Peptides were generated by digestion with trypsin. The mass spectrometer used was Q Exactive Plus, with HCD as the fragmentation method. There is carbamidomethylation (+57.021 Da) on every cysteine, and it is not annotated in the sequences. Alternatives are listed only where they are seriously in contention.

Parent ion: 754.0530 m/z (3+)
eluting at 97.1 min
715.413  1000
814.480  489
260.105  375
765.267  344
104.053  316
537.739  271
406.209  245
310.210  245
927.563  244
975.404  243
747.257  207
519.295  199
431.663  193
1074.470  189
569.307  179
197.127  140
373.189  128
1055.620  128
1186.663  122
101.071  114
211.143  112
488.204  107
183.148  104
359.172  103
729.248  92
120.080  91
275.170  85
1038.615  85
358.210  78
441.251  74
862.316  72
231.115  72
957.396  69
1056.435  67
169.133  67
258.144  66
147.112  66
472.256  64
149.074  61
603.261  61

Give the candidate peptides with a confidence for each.
1. CSTEDTAPIVMQLVPVIMQK (99%)

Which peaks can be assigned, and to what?
imm. Q: 101.071
imm. M: 104.053
y_1: 147.112
int. VP-CO: 169.133
int. PI-CO: 183.148
int. VP: 197.127
int. PI: 211.143
int. VM: 231.115
y_2-NH3: 258.144
int. MQ: 260.105
y_2: 275.170
int. PIV: 310.210
y_6++: 358.210
int. VMQ: 359.172
int. MQL: 373.189
y_3: 406.209
int. PIVM: 441.251
int. IVMQ: 472.256
y_4: 519.295
int. PIVMQ: 569.307
y_6: 715.413
b_7-H2O: 747.257
b_7: 765.267
y_7: 814.480
b_8: 862.316
y_8: 927.563
b_9-H2O: 957.396
b_9: 975.404
y_9: 1055.620
b_10: 1074.470
y_10: 1186.663

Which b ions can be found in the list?
b7, b8, b9 and b10.

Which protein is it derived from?
Importin N-terminal domain-containing protein (AXG93_369s1380, A0A176VSM4), residues 540 to 559.